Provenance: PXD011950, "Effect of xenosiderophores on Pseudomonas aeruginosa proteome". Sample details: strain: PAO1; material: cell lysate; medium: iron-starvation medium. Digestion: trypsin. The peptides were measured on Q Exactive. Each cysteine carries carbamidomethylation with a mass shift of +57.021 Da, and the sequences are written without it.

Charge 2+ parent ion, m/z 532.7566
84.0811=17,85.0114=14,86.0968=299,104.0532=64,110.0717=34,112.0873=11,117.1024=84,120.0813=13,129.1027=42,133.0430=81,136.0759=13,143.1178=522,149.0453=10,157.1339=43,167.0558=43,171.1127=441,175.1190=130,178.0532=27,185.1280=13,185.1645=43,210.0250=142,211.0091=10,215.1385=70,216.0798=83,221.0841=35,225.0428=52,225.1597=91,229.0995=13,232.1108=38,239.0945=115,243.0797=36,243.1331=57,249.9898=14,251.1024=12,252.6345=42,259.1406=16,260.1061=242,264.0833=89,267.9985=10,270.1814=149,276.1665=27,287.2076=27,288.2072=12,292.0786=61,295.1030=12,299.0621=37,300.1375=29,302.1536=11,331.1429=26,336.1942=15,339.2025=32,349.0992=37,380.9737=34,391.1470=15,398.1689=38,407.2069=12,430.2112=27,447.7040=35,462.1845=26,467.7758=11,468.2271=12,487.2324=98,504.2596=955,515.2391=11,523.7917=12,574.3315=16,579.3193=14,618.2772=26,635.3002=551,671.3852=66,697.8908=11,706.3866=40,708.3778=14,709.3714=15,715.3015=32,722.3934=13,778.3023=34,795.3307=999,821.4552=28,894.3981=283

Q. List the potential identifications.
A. GLVCMPMTR
Match confidence: 0.99
Close rivals: none

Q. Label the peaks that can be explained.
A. 795.3307 = y6 | 504.2596 = y4 | 635.3002 = y5 | 143.1178 = a2 | 171.1127 = b2 | 86.0968 = imm L/I | 894.3981 = y7 | 260.1061 = int VC | 270.1814 = b3 | 175.1190 = y1 | 487.2324 = y4-NH3 | 264.0833 = int CM-CO | 133.0430 = imm C(cam) | 104.0532 = imm M | 292.0786 = int CM | 252.6345 = y4²⁺ | 232.1108 = int VC-CO | 398.1689 = y6²⁺ | 447.7040 = y7²⁺ | 778.3023 = y6-NH3 | 430.2112 = b4 | 276.1665 = y2 | 618.2772 = y5-NH3 | 259.1406 = y2-NH3 | 391.1470 = int VCM | 229.0995 = int MP | 407.2069 = y3 | 112.0873 = imm R-NH3

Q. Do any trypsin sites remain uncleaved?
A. Zero.

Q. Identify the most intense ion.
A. The m/z 795.3307 peak is y6, meaning the last 6 residues (CMPMTR), charge 1+.